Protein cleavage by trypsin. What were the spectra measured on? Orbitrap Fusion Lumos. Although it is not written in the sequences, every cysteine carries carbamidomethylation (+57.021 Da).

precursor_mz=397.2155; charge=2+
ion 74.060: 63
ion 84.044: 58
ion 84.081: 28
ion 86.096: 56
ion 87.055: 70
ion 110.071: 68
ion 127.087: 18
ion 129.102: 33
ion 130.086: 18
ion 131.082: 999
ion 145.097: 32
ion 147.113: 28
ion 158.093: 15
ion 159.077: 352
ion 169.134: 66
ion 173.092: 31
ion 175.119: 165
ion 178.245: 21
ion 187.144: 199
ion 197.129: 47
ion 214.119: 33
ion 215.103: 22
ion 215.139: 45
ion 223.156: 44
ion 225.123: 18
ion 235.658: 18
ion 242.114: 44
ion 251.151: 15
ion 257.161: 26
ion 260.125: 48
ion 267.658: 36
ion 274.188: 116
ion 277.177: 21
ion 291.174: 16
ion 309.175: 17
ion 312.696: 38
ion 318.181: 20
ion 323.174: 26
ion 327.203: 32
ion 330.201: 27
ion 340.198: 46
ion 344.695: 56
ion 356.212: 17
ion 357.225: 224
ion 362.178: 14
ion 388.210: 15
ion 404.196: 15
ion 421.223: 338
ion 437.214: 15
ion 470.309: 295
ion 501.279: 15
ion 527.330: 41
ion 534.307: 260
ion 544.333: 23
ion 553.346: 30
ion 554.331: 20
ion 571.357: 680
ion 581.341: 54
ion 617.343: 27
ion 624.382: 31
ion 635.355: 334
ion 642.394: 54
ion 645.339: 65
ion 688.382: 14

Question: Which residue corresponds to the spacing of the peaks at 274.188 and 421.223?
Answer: It works out to 147.035, which fits methionine (M) with oxidation (residue mass 147.035).

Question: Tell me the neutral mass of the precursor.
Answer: (m/z − 1.00728) × 2 = 792.416 Da.

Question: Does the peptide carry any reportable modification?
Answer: Yes: oxidation on M5.

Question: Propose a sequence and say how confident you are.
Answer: SATLM[Oxidation]VR (very high, 99%)

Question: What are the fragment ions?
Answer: 74.06 imm T; 86.10 imm L/I; 131.08 a2; 145.10 int. AT-CO; 158.09 y1-NH3; 159.08 b2; 173.09 int. AT; 175.12 y1; 187.14 int. TL-CO; 197.13 int. TL-H2O; 215.14 int. TL; 235.66 y4-CH4SO++; 242.11 b3-H2O; 257.16 y2-NH3; 260.13 b3; 267.66 y4++; 274.19 y2; 309.18 y5-H2O++; 318.18 y5++; 344.70 y6-H2O++; 357.23 y3-CH4SO; 362.18 int. TLM[Oxidation]; 388.21 prec-H2O++; 404.20 y3-NH3; 421.22 y3; 470.31 y4-CH4SO; 534.31 y4; 571.36 y5-CH4SO; 617.34 y5-H2O; 635.36 y5; 642.39 y6-CH4SO; 688.38 y6-H2O

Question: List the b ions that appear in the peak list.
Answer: b2 and b3.

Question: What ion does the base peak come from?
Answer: The m/z 131.082 peak is a2, meaning the first 2 residues (SA), charge 1+, minus CO.

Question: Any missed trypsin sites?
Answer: Missed cleavages: none.

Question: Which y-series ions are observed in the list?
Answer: y1, y2, y3, y4 and y5.